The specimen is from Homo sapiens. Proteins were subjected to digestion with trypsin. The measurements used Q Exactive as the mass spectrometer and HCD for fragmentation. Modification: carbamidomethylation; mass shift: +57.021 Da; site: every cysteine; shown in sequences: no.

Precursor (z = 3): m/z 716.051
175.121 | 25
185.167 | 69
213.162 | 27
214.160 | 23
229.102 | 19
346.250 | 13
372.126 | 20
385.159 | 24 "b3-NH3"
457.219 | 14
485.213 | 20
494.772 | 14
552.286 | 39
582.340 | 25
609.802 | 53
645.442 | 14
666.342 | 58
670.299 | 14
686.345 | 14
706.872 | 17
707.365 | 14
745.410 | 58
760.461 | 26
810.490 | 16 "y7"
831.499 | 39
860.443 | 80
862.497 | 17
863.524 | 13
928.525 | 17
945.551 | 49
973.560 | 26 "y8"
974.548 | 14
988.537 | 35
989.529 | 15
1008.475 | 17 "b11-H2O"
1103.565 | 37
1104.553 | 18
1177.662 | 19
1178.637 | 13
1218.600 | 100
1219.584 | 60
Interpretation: QICVVGSGPAGFYTAQHLLK
Est. probability: 60%
Observed mass: 2145.131 Da